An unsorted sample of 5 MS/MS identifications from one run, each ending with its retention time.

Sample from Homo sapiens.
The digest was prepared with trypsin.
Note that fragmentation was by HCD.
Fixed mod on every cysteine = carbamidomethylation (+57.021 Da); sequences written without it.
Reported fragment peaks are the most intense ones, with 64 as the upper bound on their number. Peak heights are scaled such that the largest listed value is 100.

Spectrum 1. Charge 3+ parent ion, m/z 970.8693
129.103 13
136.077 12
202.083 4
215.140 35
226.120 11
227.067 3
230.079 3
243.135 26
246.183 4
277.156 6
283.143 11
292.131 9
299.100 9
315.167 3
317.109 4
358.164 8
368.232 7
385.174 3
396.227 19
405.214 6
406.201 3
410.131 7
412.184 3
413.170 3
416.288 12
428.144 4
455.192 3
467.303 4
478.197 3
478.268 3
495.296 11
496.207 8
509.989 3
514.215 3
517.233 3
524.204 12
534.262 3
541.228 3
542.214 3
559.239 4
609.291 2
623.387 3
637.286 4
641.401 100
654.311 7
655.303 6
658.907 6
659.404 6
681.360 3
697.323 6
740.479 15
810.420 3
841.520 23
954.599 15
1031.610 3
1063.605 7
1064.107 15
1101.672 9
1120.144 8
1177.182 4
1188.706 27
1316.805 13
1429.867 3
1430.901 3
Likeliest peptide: IEDNSLLYQYLEIKSFLTVPQGLVK [firm, 99%]
Fragment ions:
- y1-H2O+, 129.10
- immonium Y, 136.08
- int(NS), 202.08
- a2+, 215.14
- int(PQ), 226.12
- int(DN), 230.08
- b2+, 243.14
- y2+, 246.18
- int(LY), 277.16
- int(PQG), 283.14
- int(YQ), 292.13
- int(DNS-H2O), 299.10
- int(NSL), 315.17
- int(DNS), 317.11
- b3+, 358.16
- int(PQGL), 396.23
- int(LYQ), 405.21
- int(YLE), 406.20
- y4+, 416.29
- int(YQY), 455.19
- int(PQGLV), 495.30
- int(QYLE), 534.26
- b5-H2O+, 541.23
- b5-NH3+, 542.21
- b5+, 559.24
- y6+, 641.40
- b6-H2O+, 654.31
- b6-NH3+, 655.30
- y12++, 658.91
- y12++ isotope, 659.40
- y7+, 740.48
- y8+, 841.52
- y9+, 954.60
- y18++, 1063.61
- y18++ isotope, 1064.11
- y10+, 1101.67
- y19++, 1120.14
- y11+, 1188.71
- y12+, 1316.81
Eluted at 61.3 min

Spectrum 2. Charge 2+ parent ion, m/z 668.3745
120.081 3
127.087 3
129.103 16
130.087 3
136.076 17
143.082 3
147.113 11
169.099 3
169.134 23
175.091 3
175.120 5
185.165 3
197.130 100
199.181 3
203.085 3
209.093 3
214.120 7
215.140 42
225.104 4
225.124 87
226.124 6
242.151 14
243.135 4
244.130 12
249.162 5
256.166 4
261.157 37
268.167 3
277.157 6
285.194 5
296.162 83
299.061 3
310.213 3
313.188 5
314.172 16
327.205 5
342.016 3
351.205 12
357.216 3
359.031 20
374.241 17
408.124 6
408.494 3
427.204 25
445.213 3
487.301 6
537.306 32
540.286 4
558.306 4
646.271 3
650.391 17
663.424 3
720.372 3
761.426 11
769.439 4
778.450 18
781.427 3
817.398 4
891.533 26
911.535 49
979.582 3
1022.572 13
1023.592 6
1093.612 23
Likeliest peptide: [Acetyl]-SLAMLQLYINK [firm, 99%]
Fragment ions:
- y1-H2O+, 129.10
- y1-NH3+, 130.09
- immonium Y, 136.08
- y1+, 147.11
- int(AM-CO), 175.09
- int(AM), 203.09
- a2+, 215.14
- b2-H2O+, 225.12
- int(LQ), 242.15
- b2+, 243.14
- y2-NH3+, 244.13
- int(LY-CO), 249.16
- y2+, 261.16
- int(LY), 277.16
- b3-H2O+, 296.16
- b3+, 314.17
- y3-NH3+, 357.22
- y3+, 374.24
- b4-H2O+, 427.20
- b4+, 445.21
- y4+, 537.31
- b5-H2O+, 540.29
- y5+, 650.39
- y6-NH3+, 761.43
- y6+, 778.45
- b7-H2O+, 781.43
- y7+, 891.53
- y8+, 1022.57
- y9+, 1093.61
Eluted at 53.9 min

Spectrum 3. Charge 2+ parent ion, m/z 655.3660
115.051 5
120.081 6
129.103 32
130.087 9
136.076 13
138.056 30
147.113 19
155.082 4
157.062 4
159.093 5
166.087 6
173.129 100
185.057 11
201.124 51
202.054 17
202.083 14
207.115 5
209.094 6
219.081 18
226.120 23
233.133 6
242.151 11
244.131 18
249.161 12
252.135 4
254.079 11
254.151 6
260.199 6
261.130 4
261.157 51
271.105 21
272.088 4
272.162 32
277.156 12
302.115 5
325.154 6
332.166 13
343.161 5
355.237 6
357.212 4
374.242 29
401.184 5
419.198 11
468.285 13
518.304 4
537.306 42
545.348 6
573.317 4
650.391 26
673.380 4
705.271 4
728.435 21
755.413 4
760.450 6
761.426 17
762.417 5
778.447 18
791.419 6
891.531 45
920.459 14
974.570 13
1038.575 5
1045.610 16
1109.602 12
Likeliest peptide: SLAM[Oxidation]LQLYINK [firm, 99%]
Fragment ions:
- y1-H2O+, 129.10
- y1-NH3+, 130.09
- immonium Y, 136.08
- y1+, 147.11
- a2+, 173.13
- b2+, 201.12
- int(AM[Oxidation]), 219.08
- int(M[Oxidation]L-CO), 233.13
- int(LQ), 242.15
- y2-NH3+, 244.13
- int(LY-CO), 249.16
- b3-H2O+, 254.15
- int(M[Oxidation]L), 261.13
- y2+, 261.16
- b3+, 272.16
- int(LY), 277.16
- int(LAM[Oxidation]), 332.17
- int(LQL), 355.24
- y3-NH3+, 357.21
- y3+, 374.24
- b4-H2O+, 401.18
- b4+, 419.20
- b5-CH4SO+, 468.29
- y4+, 537.31
- y5+, 650.39
- b7-H2O+, 755.41
- y6-NH3+, 761.43
- y6+, 778.45
- y7+, 891.53
- y8-CH4SO+, 974.57
- y8+, 1038.58
- y9-CH4SO+, 1045.61
- y9+, 1109.60
Eluted at 48.8 min

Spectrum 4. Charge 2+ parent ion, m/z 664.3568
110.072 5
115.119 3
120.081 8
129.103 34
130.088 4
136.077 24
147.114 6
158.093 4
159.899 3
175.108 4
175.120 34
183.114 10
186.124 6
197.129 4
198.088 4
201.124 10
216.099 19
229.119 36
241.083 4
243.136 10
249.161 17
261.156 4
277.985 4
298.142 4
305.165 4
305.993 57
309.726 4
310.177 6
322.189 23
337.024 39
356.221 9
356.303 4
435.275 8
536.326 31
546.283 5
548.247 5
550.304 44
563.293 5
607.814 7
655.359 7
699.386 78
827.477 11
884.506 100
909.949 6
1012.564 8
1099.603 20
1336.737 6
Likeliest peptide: LDSQGKYTLFR [firm, 99%]
Fragment ions:
- immonium F, 120.08
- immonium Y, 136.08
- y1-NH3+, 158.09
- y1+, 175.12
- int(GK), 186.12
- int(SQ-H2O), 198.09
- a2+, 201.12
- int(SQ), 216.10
- b2+, 229.12
- b3-H2O+, 298.14
- y2-NH3+, 305.17
- y2+, 322.19
- y3+, 435.28
- y4+, 536.33
- y9++, 550.30
- y10++, 607.81
- precursor-H2O++, 655.36
- y5+, 699.39
- y6+, 827.48
- y7+, 884.51
- y8+, 1012.56
- y9+, 1099.60
Eluted at 37.8 min

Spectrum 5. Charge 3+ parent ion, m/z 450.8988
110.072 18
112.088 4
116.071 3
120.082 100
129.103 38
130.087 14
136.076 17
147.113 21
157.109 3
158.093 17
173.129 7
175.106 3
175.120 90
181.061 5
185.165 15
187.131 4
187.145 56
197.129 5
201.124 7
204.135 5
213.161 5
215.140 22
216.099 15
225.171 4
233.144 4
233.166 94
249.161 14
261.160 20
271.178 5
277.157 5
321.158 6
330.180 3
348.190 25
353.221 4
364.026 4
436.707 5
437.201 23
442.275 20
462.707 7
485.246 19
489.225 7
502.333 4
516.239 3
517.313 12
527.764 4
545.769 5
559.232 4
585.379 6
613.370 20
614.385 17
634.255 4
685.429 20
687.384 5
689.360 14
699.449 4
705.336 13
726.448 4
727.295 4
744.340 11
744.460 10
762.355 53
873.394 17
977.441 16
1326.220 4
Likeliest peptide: LFLSQGGYHGSGK [firm, 99%]
Fragment ions:
- immonium H, 110.07
- immonium F, 120.08
- y1-H2O+, 129.10
- y1-NH3+, 130.09
- immonium Y, 136.08
- y1+, 147.11
- int(LS-CO), 173.13
- int(LS), 201.12
- y2+, 204.14
- int(SQ), 216.10
- a2+, 233.17
- b2+, 261.16
- y4-H2O+, 330.18
- y4+, 348.19
- y9-H2O++, 436.71
- y9-NH3++, 437.20
- y5+, 485.25
- y10++, 489.23
- y11++, 545.77
- y7+, 705.34
- y8-H2O+, 744.34
- y8+, 762.36
- y9-NH3+, 873.39
- y10+, 977.44
Eluted at 33.3 min